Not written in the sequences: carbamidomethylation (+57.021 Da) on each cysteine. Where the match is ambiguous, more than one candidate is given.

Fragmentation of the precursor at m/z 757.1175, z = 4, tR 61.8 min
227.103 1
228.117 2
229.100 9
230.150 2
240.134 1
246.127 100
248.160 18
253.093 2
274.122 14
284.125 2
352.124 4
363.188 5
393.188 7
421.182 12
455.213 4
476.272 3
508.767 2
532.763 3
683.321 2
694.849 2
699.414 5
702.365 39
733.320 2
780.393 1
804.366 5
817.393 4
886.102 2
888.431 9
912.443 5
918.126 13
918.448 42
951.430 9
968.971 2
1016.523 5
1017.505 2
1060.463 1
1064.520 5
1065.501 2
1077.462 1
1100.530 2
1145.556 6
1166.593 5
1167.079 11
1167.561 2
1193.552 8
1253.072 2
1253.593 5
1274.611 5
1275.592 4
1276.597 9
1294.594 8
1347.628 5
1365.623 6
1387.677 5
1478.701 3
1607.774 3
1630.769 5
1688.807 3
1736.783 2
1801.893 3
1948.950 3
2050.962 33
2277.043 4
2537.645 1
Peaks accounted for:
- y2, 248.160
- y3, 363.188
- y4, 476.272
- y6, 702.365
- y7, 817.393
- y8, 888.431
- y9, 1016.523
- y9^2, 508.767
- y10, 1145.556
- y11, 1274.611
- y12, 1387.677
- y14^2, 780.393
- y15, 1688.807
- y16, 1801.893
- y17, 1948.950
- y21^2, 1166.593
- y25^3, 918.126
- b2, 274.122
- b10, 1077.462
- b23^2, 1275.592
- y2-H2O, 230.150
- b10-NH3, 1060.463
- a2, 246.127
- internal PE, 227.103
- internal DH, 253.093
- internal PAD, 284.125
- internal PADH, 421.182
- internal DPEI, 455.213
Sequences that fit:
- CLPADHPSQAFLETALEEKADPEIDTK: confident
Modifications: only the fixed ones
Elemental formula: C131H205N33O47S
Monoisotopic mass: 3024.4386 Da
Error: +0.7 ppm
Share of listed intensity explained: 55%
Measured neutral mass: 3024.441 Da
Order taken from the database: C1-L2, P3-H6, P7-A10, T14-A15, P22-E23, T26-K27

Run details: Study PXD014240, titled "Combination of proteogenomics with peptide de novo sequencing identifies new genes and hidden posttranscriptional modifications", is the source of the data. Species of origin: Sordaria macrospora. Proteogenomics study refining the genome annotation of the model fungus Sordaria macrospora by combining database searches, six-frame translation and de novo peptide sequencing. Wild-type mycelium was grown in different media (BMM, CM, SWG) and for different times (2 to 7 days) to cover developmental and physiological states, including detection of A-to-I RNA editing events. Recorded for this sample: strain: R19027 (wild type); genotype: wild type; genome: PRJNA391581; material: mycelium; time: 7 days; medium: BMM liquid medium; method: trypsin digestion, pH 8. Proteins were digested with trypsin.